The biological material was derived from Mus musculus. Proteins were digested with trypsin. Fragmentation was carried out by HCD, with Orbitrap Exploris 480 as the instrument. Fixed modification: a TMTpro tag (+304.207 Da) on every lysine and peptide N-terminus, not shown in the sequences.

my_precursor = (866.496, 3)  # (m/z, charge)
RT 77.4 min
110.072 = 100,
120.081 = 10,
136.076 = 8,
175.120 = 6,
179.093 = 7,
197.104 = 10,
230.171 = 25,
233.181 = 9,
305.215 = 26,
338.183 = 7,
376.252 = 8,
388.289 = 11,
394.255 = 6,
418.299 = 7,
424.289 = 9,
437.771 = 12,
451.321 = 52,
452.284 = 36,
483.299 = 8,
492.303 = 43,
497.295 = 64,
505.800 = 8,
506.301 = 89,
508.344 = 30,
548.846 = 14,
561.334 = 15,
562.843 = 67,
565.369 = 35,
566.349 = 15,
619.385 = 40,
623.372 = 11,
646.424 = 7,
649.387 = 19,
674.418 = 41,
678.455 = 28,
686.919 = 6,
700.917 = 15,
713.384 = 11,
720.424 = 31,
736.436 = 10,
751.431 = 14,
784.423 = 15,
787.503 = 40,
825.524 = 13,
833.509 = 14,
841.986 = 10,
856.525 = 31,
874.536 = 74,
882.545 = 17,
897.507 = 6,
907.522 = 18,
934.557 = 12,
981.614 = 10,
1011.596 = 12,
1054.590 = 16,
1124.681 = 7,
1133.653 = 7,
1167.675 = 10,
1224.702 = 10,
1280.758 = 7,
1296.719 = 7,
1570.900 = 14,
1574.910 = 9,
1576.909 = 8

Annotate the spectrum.
451.321 (y1), 566.349 (y2), 713.384 (y3), 784.423 (y4), 897.507 (y5), 376.252 (b1), 561.334 (b3), 674.418 (b4), 787.503 (b5), 874.536 (b6), 1011.596 (b7), 506.301 (b7²⁺), 1124.681 (b8), 562.843 (b8²⁺), 619.385 (b9²⁺), 700.917 (b10²⁺), 736.436 (b11²⁺), 649.387 (y3-CH4SO), 720.424 (y4-CH4SO), 833.509 (y5-CH4SO), 934.557 (y6-CH4SO), 1133.653 (y8-CH4SO), 1296.719 (y9-CH4SO), 856.525 (b6-H2O), 497.295 (b7-H2O²⁺), 841.986 (b13-H2O²⁺), 646.424 (a4), 338.183 (internal ISH), 110.072 (imm(H)), 136.076 (imm(Y)), 305.215 (intact tag)

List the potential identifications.
1) AQGLISHIIYAQTLAM[+15.9949]DK (confident, 99%)
Further peaks fit a co-eluting peptide: FLLFGVQDGK, 2+, precursor 866.52. Ions: 508.344 (y2), 565.369 (b2), 623.372 (y3), 678.455 (b3), 751.431 (y4), 825.524 (b4), 882.545 (b5), 907.522 (y6), 981.614 (b6), 1054.590 (y7), 1167.675 (y8), 1224.702 (b8), 1280.758 (y9)